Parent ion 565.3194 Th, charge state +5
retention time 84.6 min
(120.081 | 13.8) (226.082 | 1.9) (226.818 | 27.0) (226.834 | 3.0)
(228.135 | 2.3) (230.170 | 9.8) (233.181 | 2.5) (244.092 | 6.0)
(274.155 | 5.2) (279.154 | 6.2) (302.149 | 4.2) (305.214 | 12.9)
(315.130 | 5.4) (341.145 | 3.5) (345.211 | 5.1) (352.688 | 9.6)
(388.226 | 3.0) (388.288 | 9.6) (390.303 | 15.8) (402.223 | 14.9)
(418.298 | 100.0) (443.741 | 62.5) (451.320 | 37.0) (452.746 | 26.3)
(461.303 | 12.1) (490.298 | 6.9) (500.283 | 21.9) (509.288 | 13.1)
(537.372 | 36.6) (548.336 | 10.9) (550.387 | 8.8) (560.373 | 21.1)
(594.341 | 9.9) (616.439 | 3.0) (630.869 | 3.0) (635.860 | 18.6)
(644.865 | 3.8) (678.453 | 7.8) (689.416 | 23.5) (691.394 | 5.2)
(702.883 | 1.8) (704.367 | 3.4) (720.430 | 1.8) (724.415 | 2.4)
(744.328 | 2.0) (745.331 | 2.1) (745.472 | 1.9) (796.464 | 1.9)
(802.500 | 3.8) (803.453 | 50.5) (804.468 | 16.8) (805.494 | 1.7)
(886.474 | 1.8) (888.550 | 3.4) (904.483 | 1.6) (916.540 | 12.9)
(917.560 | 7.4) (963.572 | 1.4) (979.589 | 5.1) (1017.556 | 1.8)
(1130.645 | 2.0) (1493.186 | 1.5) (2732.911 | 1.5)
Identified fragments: [(451.320, "y1 +K[+304.2071]"), (678.453, "y3 +IN"), (979.589, "y6 +PGF"), (490.298, "y6²⁺"), (279.154, "b2²⁺ +[+304.2071]-N[+0.9840]H"), (704.367, "b3 +F"), (352.688, "b3²⁺"), (402.223, "b4²⁺ +V"), (904.483, "b5 +T"), (452.746, "b5²⁺"), (509.288, "b6²⁺ +I"), (1130.645, "b7 +L"), (594.341, "b8²⁺ +G"), (644.865, "b9²⁺ +T"), (548.336, "y2-NH3"), (702.883, "y10-NH3²⁺"), (886.474, "b5-H2O"), (443.741, "b5-H2O²⁺"), (500.283, "b6-H2O²⁺"), (635.860, "b9-H2O²⁺"), (228.135, "IN internal"), (302.149, "PGF internal"), (315.130, "QGE internal"), (120.081, "F immonium"), (305.214, "cleaved tag")]
Best candidate: [+304.2071]-N[+0.9840]HFVTILGTIQGEQPGFINK[+304.2071] 95%
Elemental formula: C117[13C]14H206N28[15N]4O36; Calculated mass: 2821.5624 Da; Error: -0.6 ppm; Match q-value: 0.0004; Residues whose order the peaks leave open: N1-H2, I10-Q14, P15-F17, I18-N19

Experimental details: Enzyme: trypsin. Spectra from Orbitrap Fusion Lumos.